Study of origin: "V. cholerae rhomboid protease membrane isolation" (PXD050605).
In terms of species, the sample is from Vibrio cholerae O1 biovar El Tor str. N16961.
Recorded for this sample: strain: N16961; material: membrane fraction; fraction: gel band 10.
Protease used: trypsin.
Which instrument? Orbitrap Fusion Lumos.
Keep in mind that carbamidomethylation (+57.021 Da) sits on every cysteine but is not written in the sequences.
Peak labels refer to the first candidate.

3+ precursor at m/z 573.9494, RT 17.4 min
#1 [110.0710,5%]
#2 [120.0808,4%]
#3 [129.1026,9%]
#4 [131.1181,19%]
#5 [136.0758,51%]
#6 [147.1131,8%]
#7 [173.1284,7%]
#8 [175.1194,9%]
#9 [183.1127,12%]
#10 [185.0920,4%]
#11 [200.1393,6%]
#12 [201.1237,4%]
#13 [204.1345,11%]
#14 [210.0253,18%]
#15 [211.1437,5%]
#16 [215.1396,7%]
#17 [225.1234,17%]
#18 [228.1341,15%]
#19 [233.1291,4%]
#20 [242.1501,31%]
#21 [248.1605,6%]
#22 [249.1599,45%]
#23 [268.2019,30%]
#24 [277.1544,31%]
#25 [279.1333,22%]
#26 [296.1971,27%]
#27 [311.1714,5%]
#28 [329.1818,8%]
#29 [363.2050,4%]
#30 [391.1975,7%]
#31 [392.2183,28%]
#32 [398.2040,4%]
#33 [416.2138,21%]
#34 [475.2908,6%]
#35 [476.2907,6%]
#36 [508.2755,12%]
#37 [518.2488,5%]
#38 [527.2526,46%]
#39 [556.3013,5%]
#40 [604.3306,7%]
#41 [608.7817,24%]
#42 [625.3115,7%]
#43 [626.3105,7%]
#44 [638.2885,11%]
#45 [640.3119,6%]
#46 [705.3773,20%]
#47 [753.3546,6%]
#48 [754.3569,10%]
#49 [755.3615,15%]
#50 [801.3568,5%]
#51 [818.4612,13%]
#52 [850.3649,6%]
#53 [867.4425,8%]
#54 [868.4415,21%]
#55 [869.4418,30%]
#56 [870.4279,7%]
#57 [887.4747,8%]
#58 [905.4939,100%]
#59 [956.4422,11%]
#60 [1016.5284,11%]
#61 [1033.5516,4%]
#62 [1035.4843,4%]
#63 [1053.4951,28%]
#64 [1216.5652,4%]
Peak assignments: 147.11 (y1), 204.13 (y2), 416.21 (y4), 956.44 (y9), 1053.50 (y10), 527.25 (y10++), 1216.57 (y11), 608.78 (y11++), 228.13 (b3), 391.20 (b4), 129.10 (y1-H2O), 398.20 (y4-H2O), 1035.48 (y10-H2O), 518.25 (y10-H2O++), 200.14 (a3), 363.21 (a4), 638.29 (PSTQSH internal), 110.07 (immonium H), 136.08 (immonium Y)
Top candidate: GGIYLYPSTQSHPN(deam)GK (highly likely)
Mods: deamidation on N14
Theoretical neutral mass: 1718.8264 Da
Backbone bonds with an ion: 8 of 15
Protein match: Fructose-1,6-bisphosphatase class 1 (fbp, Q9KP35)
Position in protein: 259-274
Protein's organism: Vibrio cholerae
Observed mass: 1718.826 Da